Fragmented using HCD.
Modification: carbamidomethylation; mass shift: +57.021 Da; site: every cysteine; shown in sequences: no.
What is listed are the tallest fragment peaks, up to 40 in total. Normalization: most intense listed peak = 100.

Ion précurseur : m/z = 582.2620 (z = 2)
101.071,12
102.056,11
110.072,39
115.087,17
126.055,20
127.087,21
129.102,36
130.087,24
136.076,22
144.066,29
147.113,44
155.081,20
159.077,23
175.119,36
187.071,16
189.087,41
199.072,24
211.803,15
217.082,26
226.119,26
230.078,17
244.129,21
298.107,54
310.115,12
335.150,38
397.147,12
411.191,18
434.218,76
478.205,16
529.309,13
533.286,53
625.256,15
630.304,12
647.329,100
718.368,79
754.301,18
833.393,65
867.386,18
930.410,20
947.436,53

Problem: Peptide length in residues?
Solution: Number of residues: 10.

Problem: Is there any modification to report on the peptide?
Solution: Negative.

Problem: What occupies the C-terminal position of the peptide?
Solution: Arginine (R).

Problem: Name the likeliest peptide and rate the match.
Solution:
* DTNDANVVCR (99%)

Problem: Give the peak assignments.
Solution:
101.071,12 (?)
102.056,11 (?)
110.072,39 (?)
115.087,17 (?)
126.055,20 (?)
127.087,21 (?)
129.102,36 (?)
130.087,24 (?)
136.076,22 (?)
144.066,29 (?)
147.113,44 (?)
155.081,20 (?)
159.077,23 (internal DA-CO)
175.119,36 (y1)
187.071,16 (internal DA)
189.087,41 (a2)
199.072,24 (b2-H2O)
211.803,15 (?)
217.082,26 (b2)
226.119,26 (?)
230.078,17 (internal ND)
244.129,21 (?)
298.107,54 (?)
310.115,12 (?)
335.150,38 (y2)
397.147,12 (?)
411.191,18 (?)
434.218,76 (y3)
478.205,16 (?)
529.309,13 (?)
533.286,53 (y4)
625.256,15 (?)
630.304,12 (y5-NH3)
647.329,100 (y5)
718.368,79 (y6)
754.301,18 (?)
833.393,65 (y7)
867.386,18 (?)
930.410,20 (y8-NH3)
947.436,53 (y8)

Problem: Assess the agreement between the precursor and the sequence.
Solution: The computed m/z is 582.2591; the error is therefore +4.9 ppm.